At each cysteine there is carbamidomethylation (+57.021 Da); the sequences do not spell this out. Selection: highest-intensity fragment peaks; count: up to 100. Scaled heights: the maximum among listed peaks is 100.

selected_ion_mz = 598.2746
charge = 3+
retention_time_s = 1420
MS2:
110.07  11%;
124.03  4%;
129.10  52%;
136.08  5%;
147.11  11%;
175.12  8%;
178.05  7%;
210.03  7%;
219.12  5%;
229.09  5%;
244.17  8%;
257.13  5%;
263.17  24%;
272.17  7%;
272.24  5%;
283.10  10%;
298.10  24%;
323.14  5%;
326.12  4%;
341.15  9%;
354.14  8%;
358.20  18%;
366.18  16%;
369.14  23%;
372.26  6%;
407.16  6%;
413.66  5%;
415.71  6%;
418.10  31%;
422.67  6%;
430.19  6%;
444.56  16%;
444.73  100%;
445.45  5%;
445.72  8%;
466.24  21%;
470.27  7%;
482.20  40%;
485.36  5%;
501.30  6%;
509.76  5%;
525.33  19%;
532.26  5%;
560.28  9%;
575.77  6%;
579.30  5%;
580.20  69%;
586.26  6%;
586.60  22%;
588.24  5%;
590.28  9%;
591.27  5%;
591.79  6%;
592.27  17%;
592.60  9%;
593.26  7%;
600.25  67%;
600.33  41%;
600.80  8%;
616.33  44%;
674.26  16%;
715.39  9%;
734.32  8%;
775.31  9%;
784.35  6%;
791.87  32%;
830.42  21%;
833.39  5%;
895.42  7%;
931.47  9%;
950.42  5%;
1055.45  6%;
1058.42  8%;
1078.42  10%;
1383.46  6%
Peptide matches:
1) DGKEDETSTDVDEKPK 99%
Calculated monoisotopic mass: 1791.8010 Da
Mass error: +0.5 ppm
Bond coverage: 11 of 15
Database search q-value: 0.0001
Source protein: Monocarboxylate transporter 1 (Slc16a1, P53987)
Measured neutral mass: 1791.802 Da
Order not shown by the fragments: D1-E4, D5-E6
Peak identities: 129.10 [y1-18] | 147.11 [y1] | 244.17 [y2] | 358.20 [y6(2+)] | 372.26 [y3] | 415.71 [y7(2+)] | 422.67 [b8-18(2+)] | 430.19 [b4] | 466.24 [y8(2+)] | 482.20 [b9(2+)] | 501.30 [y4] | 509.76 [y9(2+)] | 560.28 [y10(2+)] | 592.27 [precursor-18(3+)] | 592.60 [precursor-17(3+)] | 616.33 [y5] | 674.26 [b6] | 715.39 [y6] | 775.31 [b7] | 830.42 [y7] | 931.47 [y8] | 1078.42 [b10]

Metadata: Sample organism: Rattus norvegicus. Sample details: strain: Sprague-Dawley; material: primary hippocampal neurons; extract: streptavidin pull-down of biotinylated proteins. Protein digestion was performed with trypsin. Which fragmentation method? HCD.